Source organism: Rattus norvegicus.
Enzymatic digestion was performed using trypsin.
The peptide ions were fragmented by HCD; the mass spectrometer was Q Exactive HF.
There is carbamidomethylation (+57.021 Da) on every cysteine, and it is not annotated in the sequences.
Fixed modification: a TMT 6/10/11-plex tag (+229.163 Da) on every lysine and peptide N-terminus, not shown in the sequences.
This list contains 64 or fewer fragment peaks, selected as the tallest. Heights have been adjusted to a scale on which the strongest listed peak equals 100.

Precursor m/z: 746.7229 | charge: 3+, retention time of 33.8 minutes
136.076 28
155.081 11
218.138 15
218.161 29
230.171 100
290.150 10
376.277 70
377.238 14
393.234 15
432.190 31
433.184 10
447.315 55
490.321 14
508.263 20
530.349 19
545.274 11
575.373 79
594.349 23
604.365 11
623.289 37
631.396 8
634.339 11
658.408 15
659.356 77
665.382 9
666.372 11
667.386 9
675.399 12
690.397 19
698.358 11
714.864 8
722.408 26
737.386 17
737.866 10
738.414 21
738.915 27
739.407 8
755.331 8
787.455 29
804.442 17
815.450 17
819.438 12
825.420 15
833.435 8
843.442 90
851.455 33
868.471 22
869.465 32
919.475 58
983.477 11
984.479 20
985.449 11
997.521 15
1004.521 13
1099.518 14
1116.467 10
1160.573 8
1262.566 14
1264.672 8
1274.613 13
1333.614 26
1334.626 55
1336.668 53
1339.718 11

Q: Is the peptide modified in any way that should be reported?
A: Yes; oxidation on M14.

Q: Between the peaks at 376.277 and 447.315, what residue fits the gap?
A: Difference 71.038, in line with alanine (A) (residue mass 71.037).

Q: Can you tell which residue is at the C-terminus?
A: Lysine [K].

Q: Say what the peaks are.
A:
m/z 136.076: immonium Y
m/z 230.171: tag ion
m/z 376.277: y_1
m/z 432.190: int PGYN
m/z 447.315: y_2
m/z 530.349: y_3-CH4SO
m/z 545.274: int PGYNI
m/z 594.349: y_3
m/z 658.408: y_4-CH4SO
m/z 659.356: b_4
m/z 698.358: y_10²⁺
m/z 722.408: y_4
m/z 787.455: y_5-CH4SO
m/z 815.450: a_6
m/z 825.420: b_6-H2O
m/z 833.435: y_5-H2O
m/z 843.442: b_6
m/z 851.455: y_5
m/z 997.521: b_8
m/z 1160.573: b_9
m/z 1274.613: b_10

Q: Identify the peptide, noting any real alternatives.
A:
1. ISNDPSPGYNIEQM(ox)AK (confident)

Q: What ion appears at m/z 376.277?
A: Ion y_1 is the peak at m/z 376.277: the last residue (K), charge 1+.

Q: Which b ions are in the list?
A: b4, b6, b8, b9 and b10.

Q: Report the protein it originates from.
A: tRNA N6-adenosine threonylcarbamoyltransferase (Osgep, Q9WVS2), residues 170 to 185.